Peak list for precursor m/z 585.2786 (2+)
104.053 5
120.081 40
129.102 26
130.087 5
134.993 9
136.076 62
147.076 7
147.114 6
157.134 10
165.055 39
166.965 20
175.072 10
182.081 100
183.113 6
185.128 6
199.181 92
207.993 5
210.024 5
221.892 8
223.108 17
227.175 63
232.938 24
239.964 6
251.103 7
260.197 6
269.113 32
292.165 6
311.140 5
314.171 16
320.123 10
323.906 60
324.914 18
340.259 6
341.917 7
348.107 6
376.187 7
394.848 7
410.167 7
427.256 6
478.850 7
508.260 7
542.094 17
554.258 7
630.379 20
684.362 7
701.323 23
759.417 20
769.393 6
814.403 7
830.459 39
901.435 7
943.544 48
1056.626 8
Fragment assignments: 120.081: Imm-F, 136.076: Imm-Y, 182.081: y1, 251.103: y2-H2O, 269.113: y2, 292.165: b2, 376.187: internal DFL, 410.167: internal FDF, 554.258: b4, 701.323: b5, 814.403: b6, 901.435: b7
Top hit: KYFDFLSSY, 99%
Chemical formula: C58H76N10O16; Mass error: -1.2 ppm; Intensity explained: 31%; Bond coverage: 6 of 8; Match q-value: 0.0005; Taxon: Homo sapiens; Termini: one end was not made by the enzyme; Stretches of unproven order: K1-Y2, F3-D4

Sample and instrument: Organism of origin: Homo sapiens. The sample: strain: U2OS; material: cells. Proteins were cut into peptides with trypsin. Analysis was carried out on Q Exactive.